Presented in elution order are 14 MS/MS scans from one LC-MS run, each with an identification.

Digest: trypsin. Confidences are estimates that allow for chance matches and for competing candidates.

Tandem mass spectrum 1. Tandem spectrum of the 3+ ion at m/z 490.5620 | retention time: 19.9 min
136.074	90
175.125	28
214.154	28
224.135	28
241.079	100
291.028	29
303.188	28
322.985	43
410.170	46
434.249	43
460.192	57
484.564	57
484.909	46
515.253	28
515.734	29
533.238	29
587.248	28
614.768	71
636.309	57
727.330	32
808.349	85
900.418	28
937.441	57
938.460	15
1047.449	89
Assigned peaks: 434.249 y3, 636.309 y5, 808.349 y7, 533.238 y9²⁺, 614.768 y10²⁺, 460.192 y8-H2O²⁺, 1047.449 y9-H2O, 224.135 b2-H2O, 515.253 b4-H2O, 214.154 a2, 484.564 prec-H2O³⁺, 136.074 immonium Y
Peptide matches:
* QLYQEGDSDMKR	90%
Observed mass: 1468.664 Da

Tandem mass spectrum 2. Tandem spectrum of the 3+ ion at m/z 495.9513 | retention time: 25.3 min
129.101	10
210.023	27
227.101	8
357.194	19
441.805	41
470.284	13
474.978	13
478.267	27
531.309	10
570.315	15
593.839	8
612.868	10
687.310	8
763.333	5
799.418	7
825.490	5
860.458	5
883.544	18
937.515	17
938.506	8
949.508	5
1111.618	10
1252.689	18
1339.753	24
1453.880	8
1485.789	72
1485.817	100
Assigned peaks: 531.309 y5, 357.194 b3, 478.267 b8²⁺, 570.315 b10²⁺, 1252.689 b11, 1339.753 b12, 129.101 y1-H2O, 937.515 b8-H2O, 938.506 b8-NH3
Peptide matches:
* RAEIITRDPSLSK	90%
Observed mass: 1484.832 Da

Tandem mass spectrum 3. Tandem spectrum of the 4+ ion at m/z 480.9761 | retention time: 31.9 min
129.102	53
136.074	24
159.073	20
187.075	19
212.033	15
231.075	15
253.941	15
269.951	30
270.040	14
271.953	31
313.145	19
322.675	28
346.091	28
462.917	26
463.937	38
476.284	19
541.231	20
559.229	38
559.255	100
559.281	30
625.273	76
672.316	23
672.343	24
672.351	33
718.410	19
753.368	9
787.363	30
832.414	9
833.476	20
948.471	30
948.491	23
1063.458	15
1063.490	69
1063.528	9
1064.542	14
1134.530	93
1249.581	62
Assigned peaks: 476.284 y4, 718.410 y6, 948.471 y8, 1063.490 y9, 1134.530 y10, 625.273 y11²⁺, 559.255 b4, 672.343 b5, 787.363 b6, 129.102 y1-H2O, 346.091 internal DDD
Peptide matches:
* KWEDIDADDDLESNKK	90%
Observed mass: 1919.875 Da

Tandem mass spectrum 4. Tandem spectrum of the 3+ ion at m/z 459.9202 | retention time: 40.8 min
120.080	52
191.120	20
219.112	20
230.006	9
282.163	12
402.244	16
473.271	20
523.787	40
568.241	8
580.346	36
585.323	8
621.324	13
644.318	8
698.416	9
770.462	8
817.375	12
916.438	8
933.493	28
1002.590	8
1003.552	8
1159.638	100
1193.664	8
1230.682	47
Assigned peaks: 933.493 y8, 523.787 y9²⁺, 1159.638 y10, 1230.682 y11, 219.112 b2, 817.375 y7-NH3, 916.438 y8-NH3, 191.120 a2, 120.080 immonium F
Peptide matches:
* FALIVRDEATSR	90%
Observed mass: 1376.739 Da

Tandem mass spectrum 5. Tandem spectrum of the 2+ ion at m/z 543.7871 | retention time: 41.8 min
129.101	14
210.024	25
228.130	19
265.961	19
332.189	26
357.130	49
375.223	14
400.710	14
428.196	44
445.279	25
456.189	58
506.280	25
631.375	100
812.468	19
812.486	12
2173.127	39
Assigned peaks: 332.189 y3, 445.279 y4, 631.375 y6, 456.189 b4, 129.101 y1-H2O, 428.196 a4
Peptide matches:
* (-17.03)-QMNVSVINAK	90%
Observed mass: 1085.560 Da

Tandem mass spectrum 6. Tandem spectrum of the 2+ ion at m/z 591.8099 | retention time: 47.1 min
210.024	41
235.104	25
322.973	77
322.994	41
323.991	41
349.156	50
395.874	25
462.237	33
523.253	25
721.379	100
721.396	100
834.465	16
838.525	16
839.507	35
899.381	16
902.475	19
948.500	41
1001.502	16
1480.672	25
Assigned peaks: 721.396 y6, 834.465 y7, 948.500 y8, 235.104 b2, 349.156 b3, 462.237 b4
Peptide matches:
* SFNIPSNYIK	90%
Observed mass: 1181.605 Da

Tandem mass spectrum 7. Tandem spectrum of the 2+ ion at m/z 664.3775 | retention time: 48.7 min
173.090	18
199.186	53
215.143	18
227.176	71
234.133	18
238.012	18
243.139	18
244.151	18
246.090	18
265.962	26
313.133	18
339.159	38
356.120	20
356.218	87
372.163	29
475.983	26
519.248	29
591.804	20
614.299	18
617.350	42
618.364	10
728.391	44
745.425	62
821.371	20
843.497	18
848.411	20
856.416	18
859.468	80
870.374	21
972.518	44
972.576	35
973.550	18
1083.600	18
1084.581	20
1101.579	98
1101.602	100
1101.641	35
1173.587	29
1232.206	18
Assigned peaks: 617.350 y5, 1101.579 y9, 227.176 b2, 356.218 b3, 728.391 y6-NH3
Peptide matches:
* LLELNQEELVK	90%
Observed mass: 1326.740 Da

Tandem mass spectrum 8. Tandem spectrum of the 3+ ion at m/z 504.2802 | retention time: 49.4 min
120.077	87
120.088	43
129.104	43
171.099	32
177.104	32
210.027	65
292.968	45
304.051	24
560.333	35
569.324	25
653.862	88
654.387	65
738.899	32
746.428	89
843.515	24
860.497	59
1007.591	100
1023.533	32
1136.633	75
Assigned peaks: 560.333 y5, 746.428 y7, 1023.533 y9, 1136.633 y10, 653.862 y12²⁺, 177.104 a2, 120.077 immonium F
Peptide matches:
* GFGLIYNSVDAVKK	90%
Observed mass: 1509.819 Da

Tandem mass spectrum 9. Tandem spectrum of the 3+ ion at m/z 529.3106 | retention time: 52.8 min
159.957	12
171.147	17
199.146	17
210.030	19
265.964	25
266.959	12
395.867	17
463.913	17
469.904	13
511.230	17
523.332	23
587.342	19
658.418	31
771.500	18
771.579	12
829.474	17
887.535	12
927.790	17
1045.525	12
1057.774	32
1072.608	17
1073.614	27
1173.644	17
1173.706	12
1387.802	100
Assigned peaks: 658.418 y5, 771.500 y6, 1072.608 y9, 1173.644 y10, 1387.802 y12, 199.146 b2, 171.147 a2
Peptide matches:
* VVTLTDADLEIIRK	90%
Observed mass: 1584.910 Da

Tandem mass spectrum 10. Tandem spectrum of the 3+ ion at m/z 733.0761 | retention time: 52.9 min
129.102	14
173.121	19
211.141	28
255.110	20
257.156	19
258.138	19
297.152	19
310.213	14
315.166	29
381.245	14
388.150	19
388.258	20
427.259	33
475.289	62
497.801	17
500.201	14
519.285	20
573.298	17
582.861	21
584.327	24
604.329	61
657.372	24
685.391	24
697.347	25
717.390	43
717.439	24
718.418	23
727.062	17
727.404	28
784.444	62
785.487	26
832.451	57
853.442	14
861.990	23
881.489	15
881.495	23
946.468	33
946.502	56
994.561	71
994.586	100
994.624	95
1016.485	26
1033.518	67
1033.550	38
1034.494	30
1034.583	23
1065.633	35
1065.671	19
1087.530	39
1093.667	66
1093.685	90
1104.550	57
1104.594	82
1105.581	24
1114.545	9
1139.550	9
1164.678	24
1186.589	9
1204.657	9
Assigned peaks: 388.258 y3, 475.289 y4, 604.329 y5, 832.451 y7, 946.468 y8, 1033.518 y9, 1104.550 y10, 315.166 b3, 685.391 b6, 784.444 b7, 881.495 b8, 994.586 b9, 497.801 b9²⁺, 1093.667 b10, 1164.678 b11, 582.861 b11²⁺, 129.102 y1-H2O, 1016.485 y9-NH3, 1087.530 y10-NH3, 1186.589 y11-NH3, 1033.550 y19-H2O²⁺, 297.152 b3-H2O, 853.442 b16-NH3²⁺, 1065.671 a10, 727.062 prec-H2O³⁺, 727.404 prec-NH3³⁺, 310.213 internal VPL, 388.150 internal ASND
Peptide matches:
* ISNLKEVPLVASNDIESLQK	99%
Observed mass: 2196.206 Da

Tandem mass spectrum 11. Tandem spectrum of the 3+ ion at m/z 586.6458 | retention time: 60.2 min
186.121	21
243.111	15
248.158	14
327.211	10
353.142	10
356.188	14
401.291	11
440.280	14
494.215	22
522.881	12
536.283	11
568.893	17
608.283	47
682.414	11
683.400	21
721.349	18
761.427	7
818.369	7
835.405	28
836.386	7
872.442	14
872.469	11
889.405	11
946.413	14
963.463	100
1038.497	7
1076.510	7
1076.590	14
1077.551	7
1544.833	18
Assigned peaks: 248.158 y2, 721.349 y6, 835.405 y7, 963.463 y9, 1544.833 y14, 440.280 b4, 818.369 y7-NH3, 889.405 y8-NH3, 946.413 y9-NH3, 186.121 a2
Peptide matches:
* NVILNQLGANLNDMTK	90%
Observed mass: 1756.916 Da

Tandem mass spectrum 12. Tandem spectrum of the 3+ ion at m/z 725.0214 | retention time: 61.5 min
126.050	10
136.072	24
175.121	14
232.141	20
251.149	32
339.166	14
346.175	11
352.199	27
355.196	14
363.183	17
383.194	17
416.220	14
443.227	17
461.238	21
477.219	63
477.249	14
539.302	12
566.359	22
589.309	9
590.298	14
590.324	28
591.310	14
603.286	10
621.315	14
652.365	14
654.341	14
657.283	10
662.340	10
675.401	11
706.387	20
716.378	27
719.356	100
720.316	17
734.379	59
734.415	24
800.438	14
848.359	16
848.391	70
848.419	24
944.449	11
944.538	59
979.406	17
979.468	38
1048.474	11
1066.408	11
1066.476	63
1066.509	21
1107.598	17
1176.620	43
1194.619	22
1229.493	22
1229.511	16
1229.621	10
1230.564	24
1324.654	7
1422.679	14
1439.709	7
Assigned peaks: 175.121 y1, 232.141 y2, 363.183 y3, 477.219 y4, 590.298 y5, 719.356 y6, 848.391 y7, 1066.476 y9, 1229.511 y10, 251.149 b2, 352.199 b3, 734.379 b7, 416.220 b8²⁺, 944.538 b9, 1107.598 b10, 1194.619 b11, 1048.474 y9-H2O, 603.286 b6-H2O, 716.378 b7-H2O, 1176.620 b11-H2O, 706.387 a7, 383.194 internal PDGL, 461.238 internal PIYS
Peptide matches:
* LHTPDGLPIYSMEELNMGR	99%
Observed mass: 2172.042 Da

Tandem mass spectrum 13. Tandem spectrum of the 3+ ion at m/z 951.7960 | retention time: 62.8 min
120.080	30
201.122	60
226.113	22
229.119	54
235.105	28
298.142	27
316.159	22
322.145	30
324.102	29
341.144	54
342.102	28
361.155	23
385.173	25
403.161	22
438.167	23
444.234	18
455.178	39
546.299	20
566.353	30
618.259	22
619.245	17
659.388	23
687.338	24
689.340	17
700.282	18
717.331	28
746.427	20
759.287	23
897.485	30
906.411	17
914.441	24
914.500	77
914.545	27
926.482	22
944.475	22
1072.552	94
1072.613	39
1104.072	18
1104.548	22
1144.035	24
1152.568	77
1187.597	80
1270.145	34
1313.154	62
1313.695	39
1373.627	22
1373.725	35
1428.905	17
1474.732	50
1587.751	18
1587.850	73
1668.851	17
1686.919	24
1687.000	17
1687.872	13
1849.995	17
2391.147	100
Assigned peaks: 546.299 y4, 659.388 y5, 746.427 y6, 914.500 y8, 1187.597 y11, 687.338 y12²⁺, 1474.732 y13, 1152.568 y20²⁺, 2391.147 y21, 1313.154 y23²⁺, 229.119 b2, 897.485 y8-NH3, 1668.851 y15-H2O, 1144.035 y20-NH3²⁺, 298.142 b3-H2O, 201.122 a2, 341.144 internal PNE, 403.161 internal TWD, 120.080 immonium F
Peptide matches:
* DISFSPNENYVLTWDGTPASLRNEK	90%
Observed mass: 2852.366 Da

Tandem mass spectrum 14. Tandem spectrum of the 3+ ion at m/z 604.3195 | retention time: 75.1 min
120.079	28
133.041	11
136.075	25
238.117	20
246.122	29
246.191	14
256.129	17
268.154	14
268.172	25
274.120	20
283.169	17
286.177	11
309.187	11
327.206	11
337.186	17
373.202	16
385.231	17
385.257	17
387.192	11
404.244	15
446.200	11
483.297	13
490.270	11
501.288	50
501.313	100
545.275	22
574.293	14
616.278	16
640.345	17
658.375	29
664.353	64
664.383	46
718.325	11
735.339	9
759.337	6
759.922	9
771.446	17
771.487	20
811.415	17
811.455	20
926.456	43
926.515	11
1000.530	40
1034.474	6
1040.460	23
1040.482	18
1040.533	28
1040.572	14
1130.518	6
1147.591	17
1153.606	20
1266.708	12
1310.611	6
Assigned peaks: 404.244 y4, 926.456 y8, 1153.606 y10, 286.177 b3, 545.275 b5, 771.446 b7, 1000.530 b9, 1147.591 b10, 483.297 y5-H2O, 811.415 y14-NH3²⁺, 640.345 b6-H2O, 256.129 internal PGT, 120.079 immonium F, 136.075 immonium Y
Peptide matches:
* ATLVC(+57.02)LINDFYPGTVK	99%
Observed mass: 1809.937 Da